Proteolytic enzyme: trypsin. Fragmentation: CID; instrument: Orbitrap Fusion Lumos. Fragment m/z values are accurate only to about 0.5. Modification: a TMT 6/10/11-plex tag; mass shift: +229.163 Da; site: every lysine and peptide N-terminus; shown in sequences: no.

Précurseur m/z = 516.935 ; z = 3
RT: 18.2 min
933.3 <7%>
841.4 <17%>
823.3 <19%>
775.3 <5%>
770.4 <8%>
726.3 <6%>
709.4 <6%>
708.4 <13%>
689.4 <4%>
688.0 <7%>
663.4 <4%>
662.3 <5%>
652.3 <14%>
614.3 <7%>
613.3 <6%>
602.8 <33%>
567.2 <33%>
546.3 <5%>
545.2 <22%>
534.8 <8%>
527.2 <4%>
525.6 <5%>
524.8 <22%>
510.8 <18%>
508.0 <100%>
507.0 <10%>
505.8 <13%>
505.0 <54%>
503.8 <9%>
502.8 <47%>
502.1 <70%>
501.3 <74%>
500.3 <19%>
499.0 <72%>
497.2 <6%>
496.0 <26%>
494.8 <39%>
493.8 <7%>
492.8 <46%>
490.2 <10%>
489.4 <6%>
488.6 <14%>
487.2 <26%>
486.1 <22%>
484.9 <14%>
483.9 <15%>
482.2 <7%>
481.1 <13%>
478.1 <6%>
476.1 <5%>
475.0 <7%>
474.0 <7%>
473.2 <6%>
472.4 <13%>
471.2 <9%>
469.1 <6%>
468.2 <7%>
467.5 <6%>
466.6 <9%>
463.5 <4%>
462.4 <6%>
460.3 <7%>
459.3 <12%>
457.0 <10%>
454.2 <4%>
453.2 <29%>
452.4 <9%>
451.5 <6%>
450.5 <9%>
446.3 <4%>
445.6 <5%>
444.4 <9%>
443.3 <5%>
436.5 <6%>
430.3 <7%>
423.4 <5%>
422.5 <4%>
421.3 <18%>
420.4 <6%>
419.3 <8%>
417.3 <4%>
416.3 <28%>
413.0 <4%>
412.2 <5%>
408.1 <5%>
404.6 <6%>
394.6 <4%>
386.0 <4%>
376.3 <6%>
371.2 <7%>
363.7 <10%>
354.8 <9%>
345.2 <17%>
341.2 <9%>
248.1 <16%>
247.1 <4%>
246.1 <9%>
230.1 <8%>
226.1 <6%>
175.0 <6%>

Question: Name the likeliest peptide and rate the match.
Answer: EAAPQDYEAVAR
Probability correct: 99%

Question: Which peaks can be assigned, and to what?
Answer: 175.0 is y1, 246.1 is y2, 345.2 is y3, 416.3 is y4, 545.2 is y5, 354.8 is y6^2, 823.3 is y7, 524.8 is y9^2, 430.3 is b2, 501.3 is b3, 726.3 is b5, 841.4 is b6, 421.3 is b6^2, 567.2 is b8^2, 602.8 is b9^2, 652.3 is b10^2, 708.4 is y6 or b5-H2O, 417.3 is y4 iso1, 546.3 is y5 iso1

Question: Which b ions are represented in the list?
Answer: b2, b3, b5, b6, b8, b9 and b10.

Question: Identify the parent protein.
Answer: Separin (ESPL1, Q14674), residues 134 to 145.

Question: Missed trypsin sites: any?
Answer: The peptide contains none.

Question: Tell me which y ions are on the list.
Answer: y1, y2, y3, y4, y5, y6, y7 and y9.